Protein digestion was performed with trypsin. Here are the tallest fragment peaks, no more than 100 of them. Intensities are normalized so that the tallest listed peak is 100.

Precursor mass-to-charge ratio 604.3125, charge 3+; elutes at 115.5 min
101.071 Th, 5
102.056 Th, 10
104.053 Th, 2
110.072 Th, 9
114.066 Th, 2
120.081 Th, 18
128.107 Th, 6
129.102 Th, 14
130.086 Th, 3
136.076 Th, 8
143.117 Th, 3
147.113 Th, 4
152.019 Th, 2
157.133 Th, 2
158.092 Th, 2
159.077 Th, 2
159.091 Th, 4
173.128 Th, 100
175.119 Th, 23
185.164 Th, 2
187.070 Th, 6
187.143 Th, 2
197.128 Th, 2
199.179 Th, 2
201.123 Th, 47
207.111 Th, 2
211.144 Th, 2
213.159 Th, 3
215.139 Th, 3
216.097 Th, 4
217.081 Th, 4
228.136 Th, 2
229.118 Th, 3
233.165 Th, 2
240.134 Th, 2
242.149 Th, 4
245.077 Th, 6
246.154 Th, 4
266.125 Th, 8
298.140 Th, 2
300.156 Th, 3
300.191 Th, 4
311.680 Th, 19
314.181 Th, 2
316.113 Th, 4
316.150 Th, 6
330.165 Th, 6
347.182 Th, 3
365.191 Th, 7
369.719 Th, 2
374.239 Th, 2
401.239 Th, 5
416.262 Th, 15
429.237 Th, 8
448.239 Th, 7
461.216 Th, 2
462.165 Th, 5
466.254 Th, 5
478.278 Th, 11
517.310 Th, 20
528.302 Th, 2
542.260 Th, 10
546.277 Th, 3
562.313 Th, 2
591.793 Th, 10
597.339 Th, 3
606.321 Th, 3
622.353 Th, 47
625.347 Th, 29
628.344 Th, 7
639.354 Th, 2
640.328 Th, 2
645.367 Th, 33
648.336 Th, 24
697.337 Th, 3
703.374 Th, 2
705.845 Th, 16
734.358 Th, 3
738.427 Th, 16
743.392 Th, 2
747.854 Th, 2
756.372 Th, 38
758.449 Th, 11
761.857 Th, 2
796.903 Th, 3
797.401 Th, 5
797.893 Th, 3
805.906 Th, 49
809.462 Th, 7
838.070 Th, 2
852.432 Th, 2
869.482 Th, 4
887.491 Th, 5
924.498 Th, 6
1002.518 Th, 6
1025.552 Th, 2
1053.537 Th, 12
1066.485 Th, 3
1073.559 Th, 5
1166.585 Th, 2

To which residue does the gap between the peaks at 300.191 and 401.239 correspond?
It works out to 101.048, which fits threonine (T) (residue mass 101.048).

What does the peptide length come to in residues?
Residue count: 16.

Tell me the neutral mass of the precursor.
M = (m/z − 1.00728) × 3 = 1809.916 Da.

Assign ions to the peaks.
- 175.119: y1 +R
- 622.353: y5
- 311.680: y5++
- 542.260: y9++
- 591.793: y10++ +V
- 648.336: y11++ +L
- 705.845: y12++ +D
- 756.372: y13++ +T
- 805.906: y14++ +V
- 201.123: b2 +SI
- 300.191: b3 +V
- 401.239: b4 +T
- 158.092: y1-NH3
- 1066.485: y9-NH3
- 697.337: y12-NH3++
- 747.854: y13-NH3++
- 796.903: y14-H2O++
- 173.128: a2
- 185.164: internal IV-CO
- 213.159: internal IV
- 216.097: internal SQ
- 217.081: internal TD
- 229.118: internal DL
- 298.140: internal VTD-H2O
- 316.150: internal VTD
- 330.165: internal TDL
- 429.237: internal IVTD
- 448.239: internal PHGR
- 462.165: internal SQMD
- 101.071: immonium Q
- 104.053: immonium M
- 110.072: immonium H
- 797.401: y14-H2O++ iso1

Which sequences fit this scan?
{"SIVTDLVSQMDPHGRR": 0.99}
Looks chimeric with: HQVLFIADEIQTGLAR/3 at m/z 604.33, with y2 246.154, b2 266.125, b3 365.191, y4 416.262, b4 478.278, y5 517.310, b5 625.347, y6 645.367, b6 738.427, y7 758.449, b7 809.462, y8 887.491, b8 924.498, y9 1002.518, b9 1053.537, y10 1073.559